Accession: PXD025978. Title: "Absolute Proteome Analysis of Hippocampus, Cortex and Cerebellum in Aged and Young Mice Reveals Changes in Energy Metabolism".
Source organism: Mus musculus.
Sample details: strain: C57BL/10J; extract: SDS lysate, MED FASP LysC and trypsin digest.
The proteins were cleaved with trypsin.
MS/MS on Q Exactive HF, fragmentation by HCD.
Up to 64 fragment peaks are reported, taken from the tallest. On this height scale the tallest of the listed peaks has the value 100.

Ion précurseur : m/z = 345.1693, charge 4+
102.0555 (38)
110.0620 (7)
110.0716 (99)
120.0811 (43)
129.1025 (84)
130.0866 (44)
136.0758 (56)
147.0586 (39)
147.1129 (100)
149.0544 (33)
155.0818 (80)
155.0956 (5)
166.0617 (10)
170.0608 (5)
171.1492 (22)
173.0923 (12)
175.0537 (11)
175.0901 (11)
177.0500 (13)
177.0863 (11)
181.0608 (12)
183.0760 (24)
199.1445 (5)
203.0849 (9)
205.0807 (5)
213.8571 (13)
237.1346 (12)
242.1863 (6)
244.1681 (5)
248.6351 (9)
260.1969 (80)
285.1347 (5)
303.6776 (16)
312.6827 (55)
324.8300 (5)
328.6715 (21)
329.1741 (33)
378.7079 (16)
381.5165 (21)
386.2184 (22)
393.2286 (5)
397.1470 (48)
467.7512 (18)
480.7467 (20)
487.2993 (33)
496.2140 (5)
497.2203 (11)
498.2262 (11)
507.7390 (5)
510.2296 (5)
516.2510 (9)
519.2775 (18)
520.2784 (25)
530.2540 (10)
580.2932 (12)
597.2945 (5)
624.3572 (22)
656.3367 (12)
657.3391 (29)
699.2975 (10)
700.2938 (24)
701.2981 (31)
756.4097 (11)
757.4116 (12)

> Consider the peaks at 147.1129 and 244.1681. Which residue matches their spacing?
The peaks are 97.0552 apart, matching proline (P) with residue mass 97.0528.

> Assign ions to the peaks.
a1 = 102.0555, imm. H = 110.0716, imm. F = 120.0811, y1-18 = 129.1025, y1-17 = 130.0866, imm. Y = 136.0758, y1 = 147.1129, a2 = 173.0923, b2-18 = 183.0760, y2 = 244.1681, internal FH = 285.1347, y5-18^2+ = 303.6776, y5^2+ = 312.6827, y6^2+ = 386.2184, y7^2+ = 467.7512, y4 = 487.2993, y8-17^2+ = 516.2510, y9-18^2+ = 580.2932, y5 = 624.3572

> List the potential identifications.
EAENYFHSRPK, probability 99%

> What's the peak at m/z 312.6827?
That peak, m/z 312.6827, is y5^2+: the last 5 residues (HSRPK), charge 2+.

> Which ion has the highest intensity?
m/z 147.1129: y1, the last residue (K), charge 1+.

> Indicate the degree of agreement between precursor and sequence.
Theory gives m/z 345.1691; the error is then +0.6 ppm.

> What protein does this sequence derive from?
Pyridoxine-5'-phosphate oxidase (Pnpo, Q91XF0), residues 153 to 163.